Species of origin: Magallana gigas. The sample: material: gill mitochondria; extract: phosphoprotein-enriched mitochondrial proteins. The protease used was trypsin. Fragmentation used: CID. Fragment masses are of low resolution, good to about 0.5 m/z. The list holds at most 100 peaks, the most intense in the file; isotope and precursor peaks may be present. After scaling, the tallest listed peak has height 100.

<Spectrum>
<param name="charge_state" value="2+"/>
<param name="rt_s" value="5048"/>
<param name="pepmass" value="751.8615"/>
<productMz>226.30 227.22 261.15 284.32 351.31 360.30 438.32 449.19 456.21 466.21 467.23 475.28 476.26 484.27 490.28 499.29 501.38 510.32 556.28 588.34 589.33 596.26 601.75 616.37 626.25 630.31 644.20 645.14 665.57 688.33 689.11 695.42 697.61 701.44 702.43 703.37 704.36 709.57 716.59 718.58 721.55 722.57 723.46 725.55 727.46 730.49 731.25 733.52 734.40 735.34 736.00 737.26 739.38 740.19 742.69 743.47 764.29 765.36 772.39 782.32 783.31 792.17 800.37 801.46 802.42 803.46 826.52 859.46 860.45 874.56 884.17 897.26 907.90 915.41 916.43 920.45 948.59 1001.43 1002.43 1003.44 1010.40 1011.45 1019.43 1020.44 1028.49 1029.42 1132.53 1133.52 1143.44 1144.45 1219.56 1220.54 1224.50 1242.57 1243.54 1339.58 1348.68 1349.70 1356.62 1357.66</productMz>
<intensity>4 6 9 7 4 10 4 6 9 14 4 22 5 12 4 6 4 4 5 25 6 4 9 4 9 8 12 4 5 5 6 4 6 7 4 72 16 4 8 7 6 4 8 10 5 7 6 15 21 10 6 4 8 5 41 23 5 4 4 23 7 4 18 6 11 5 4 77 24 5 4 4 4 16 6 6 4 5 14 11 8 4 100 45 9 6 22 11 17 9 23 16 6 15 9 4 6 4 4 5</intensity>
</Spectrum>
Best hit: GPESLC[Carbamidomethyl]GVDLDVNK
Match confidence: 0.99
Modifications: carbamidomethylation on C6
Monoisotopic mass: 1501.7083 Da
Share of listed intensity explained: 73%
Bond coverage: 12 of 13
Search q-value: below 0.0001
Neutral mass: 1501.708 Da
Stretches of unproven order: G1-P2
Interpreted peaks: 261.15 y2, 360.30 y3, 475.28 y4, 588.34 y5, 703.37 y6, 802.42 y7, 859.46 y8, 1019.43 y9, 1132.53 y10, 1219.56 y11, 1348.68 y12, 484.27 b5, 644.20 b6, 701.44 b7, 800.37 b8, 915.41 b9, 1028.49 b10, 1143.44 b11, 1242.57 b12, 1356.62 b13, 1001.43 y9-18, 1002.43 y9-17, 466.21 b5-18, 626.25 b6-18, 782.32 b8-18, 1010.40 b10-18, 1224.50 b12-18, 1339.58 b13-17, 456.21 a5, 616.37 a6, 772.39 a8, 742.69 parent-18^2+, 476.26 y4 isotope, 589.33 y5 isotope, 645.14 b6 isotope, 702.43 b7 isotope, 704.36 y6 isotope, 783.31 b8-18 isotope, 801.46 b8 isotope, 803.46 y7 isotope, 860.45 y8 isotope, 916.43 b9 isotope, 1003.44 y9-17 isotope, 1011.45 b10-18 isotope, 1020.44 y9 isotope, 1029.42 b10 isotope, 1133.52 y10 isotope, 1144.45 b11 isotope, 1220.54 y11 isotope, 1243.54 b12 isotope, 1349.70 y12 isotope